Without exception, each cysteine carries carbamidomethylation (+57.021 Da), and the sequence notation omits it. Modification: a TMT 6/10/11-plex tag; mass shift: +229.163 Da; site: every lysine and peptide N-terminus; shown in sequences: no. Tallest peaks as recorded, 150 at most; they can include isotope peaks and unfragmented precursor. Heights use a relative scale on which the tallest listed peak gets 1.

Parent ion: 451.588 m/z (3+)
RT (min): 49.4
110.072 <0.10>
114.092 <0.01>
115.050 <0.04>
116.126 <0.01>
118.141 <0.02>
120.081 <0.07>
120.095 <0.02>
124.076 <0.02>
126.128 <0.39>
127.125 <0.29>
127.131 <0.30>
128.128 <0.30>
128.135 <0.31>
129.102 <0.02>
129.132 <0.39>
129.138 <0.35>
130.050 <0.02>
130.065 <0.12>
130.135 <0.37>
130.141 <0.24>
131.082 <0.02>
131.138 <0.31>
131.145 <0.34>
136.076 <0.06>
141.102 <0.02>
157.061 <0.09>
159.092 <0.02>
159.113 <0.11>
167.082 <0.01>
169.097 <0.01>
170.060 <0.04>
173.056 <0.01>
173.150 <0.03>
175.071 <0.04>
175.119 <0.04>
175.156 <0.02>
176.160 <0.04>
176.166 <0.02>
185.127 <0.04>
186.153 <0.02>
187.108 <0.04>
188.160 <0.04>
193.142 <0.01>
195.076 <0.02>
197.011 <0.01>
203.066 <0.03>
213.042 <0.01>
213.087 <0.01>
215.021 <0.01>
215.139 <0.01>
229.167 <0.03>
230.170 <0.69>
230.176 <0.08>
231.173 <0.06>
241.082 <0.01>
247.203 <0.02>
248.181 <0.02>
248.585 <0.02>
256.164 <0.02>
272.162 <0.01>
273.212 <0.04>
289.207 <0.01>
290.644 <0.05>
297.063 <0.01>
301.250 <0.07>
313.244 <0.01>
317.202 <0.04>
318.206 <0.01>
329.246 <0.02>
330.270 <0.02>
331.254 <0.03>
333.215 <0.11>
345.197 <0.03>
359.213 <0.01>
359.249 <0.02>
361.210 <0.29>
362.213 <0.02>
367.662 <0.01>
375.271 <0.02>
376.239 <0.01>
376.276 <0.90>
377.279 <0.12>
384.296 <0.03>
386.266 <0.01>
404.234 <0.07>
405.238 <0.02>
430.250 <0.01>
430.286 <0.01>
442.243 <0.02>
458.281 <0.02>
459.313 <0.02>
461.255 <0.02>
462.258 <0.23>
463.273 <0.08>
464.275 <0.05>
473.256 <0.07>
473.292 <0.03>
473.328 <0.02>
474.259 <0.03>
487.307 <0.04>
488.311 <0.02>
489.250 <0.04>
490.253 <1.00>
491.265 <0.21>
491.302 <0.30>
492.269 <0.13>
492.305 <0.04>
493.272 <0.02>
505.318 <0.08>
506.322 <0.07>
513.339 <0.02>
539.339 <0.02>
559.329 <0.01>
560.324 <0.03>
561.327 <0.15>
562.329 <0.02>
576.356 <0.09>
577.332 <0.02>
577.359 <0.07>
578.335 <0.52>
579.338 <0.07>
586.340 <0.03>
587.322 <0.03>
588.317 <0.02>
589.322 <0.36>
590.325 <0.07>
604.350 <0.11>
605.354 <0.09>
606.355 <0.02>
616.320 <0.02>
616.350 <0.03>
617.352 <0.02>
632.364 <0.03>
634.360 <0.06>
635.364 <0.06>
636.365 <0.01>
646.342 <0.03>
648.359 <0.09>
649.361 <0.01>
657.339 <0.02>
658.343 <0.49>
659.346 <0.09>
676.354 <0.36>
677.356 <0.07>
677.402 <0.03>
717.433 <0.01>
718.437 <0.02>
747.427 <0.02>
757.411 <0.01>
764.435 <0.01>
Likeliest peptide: MEVSVSDK
Probability: 99%
Chemical formula: C52[13C]8H103N11[15N]2O19S; Calculated monoisotopic mass: 1351.7423 Da; Matched intensity: 73%; From protein: N-acylneuraminate cytidylyltransferase (CMAS, Q8NFW8); Protein positions: 343-350; Protein's organism: Homo sapiens; Neutral mass: 1351.742 Da
Fragment ions: 376.276 (y1), 491.302 (y2), 578.335 (y3), 677.402 (y4), 764.435 (y5), 361.210 (b1), 490.253 (b2), 589.322 (b3), 676.354 (b4), 359.249 (y1-NH3), 473.292 (y2-H2O), 560.324 (y3-H2O), 658.343 (b4-H2O), 757.411 (b5-H2O), 333.215 (a1), 462.258 (a2), 561.327 (a3), 648.359 (a4), 159.113 (VS-CO internal), 169.097 (VS-H2O internal), 175.071 (SD-CO internal), 187.108 (VS internal), 203.066 (SD internal), 230.170 (whole tag), 126.128 (reporter), 127.125 (reporter), 127.131 (reporter), 128.128 (reporter), 128.135 (reporter), 129.132 (reporter), 129.138 (reporter), 130.135 (reporter), 130.141 (reporter), 131.138 (reporter), 131.145 (reporter), 231.173 (whole tag isotope), 362.213 (b1 isotope), 377.279 (y1 isotope), 492.305 (y2 isotope), 562.329 (a3 isotope), 579.338 (y3 isotope), 590.325 (b3 isotope), 649.361 (a4 isotope), 659.346 (b4-H2O isotope), 677.356 (b4 isotope)

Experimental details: The biological source of the sample is Homo sapiens. Peptides were produced with trypsin as the protease. Peptides were fragmented with HCD and the spectra were recorded on Q Exactive HF.